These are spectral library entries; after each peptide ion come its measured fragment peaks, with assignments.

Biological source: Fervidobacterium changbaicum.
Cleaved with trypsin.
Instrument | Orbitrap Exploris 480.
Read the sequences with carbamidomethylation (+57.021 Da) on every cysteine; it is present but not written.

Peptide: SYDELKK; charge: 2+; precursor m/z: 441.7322
129.102 39 y1-H2O
130.086 6 y1-NH3
136.076 21 imm. Y
147.113 9 y1
160.076 1
175.119 3
178.086 7
217.083 1 int DE-CO
223.108 100 a2
226.538 5
226.570 4
242.186 8 int LK
245.077 13 int DE
251.103 8 b2
257.197 2 y2-H2O
274.187 1
275.208 12 y2
279.098 4 int YD
358.160 4 int DEL
366.132 4 b3
388.292 7 y3
398.216 6 y6++
408.142 2 int YDE
434.215 3
486.256 1 int DELK
495.174 2 b4
499.323 2 y4-H2O
504.264 2
505.258 2
517.335 7 y4
605.303 1
614.356 3 y5-H2O
615.340 2 y5-NH3
632.361 37 y5
754.365 2
795.426 6 y6
P(correct): 99%

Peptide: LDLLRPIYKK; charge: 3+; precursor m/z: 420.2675
120.081 18
129.102 100 y1-H2O
130.086 26 y1-NH3
136.076 35 imm. Y
144.048 6
147.113 38 y1
175.119 12
183.113 17
185.165 8
199.181 21
201.124 28 a2
226.553 35
227.175 7
229.118 19 b2
253.129 6
272.171 16
275.208 8 y2
292.166 8
411.180 7
459.299 8 y7++
484.324 9
498.307 8 int DLLR
515.842 27 y8++
564.850 6
573.355 30 y9++
593.416 5
599.351 8
625.322 6
648.405 5 y5
680.445 6 a6
698.415 5
708.441 12 b6
756.477 10
771.489 7
843.511 10
871.505 22
884.572 17
888.534 6
965.483 5
999.599 26
P(correct): 99%

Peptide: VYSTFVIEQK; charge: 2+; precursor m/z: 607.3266
120.081 37 imm. F
129.102 26 y1-H2O
133.043 9
136.076 100 imm. Y
147.113 15 y1
169.134 10
175.119 20
185.165 38
189.087 8
199.181 19
213.159 14
215.140 20
216.098 8
226.537 63
226.569 51
229.155 12
231.097 24
235.144 50 a2
239.118 9
242.148 9
258.146 9 y2-NH3
263.139 21 b2
272.173 8
295.141 8
313.151 9
386.203 10 y3-H2O
396.188 10
404.213 11 y3
517.298 9 y4
531.271 14
616.373 10 y5
739.282 11
775.364 8
787.425 12
840.372 8
864.481 8 y7
916.470 9
951.514 27 y8
952.530 15
1003.505 76
P(correct): 99%

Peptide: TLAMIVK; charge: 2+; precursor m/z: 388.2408
120.081 6
127.086 2
129.102 8 y1-H2O
130.086 4 y1-NH3
136.076 3
142.123 3
143.117 5
147.113 13 y1
156.077 1
157.133 2 int LA-CO
169.133 3
175.090 4 int AM-CO
175.119 3
185.128 2 int LA
185.165 2 int IV-CO
187.144 100 a2
197.128 2 b2-H2O
203.085 18 int AM
213.159 2 int IV
215.139 13 b2
217.137 2 int MI-CO
226.557 10
228.170 3 y2-H2O
245.131 2 int MI
246.181 20 y2
246.214 1
271.147 4
272.172 1
286.176 3 b3
316.169 22 int LAM
359.264 6 y3
385.219 2
415.235 3 int AMIV
429.254 1 int LAMI
490.307 6 y4
561.342 36 y5
674.424 6 y6
677.399 2
P(correct): 99%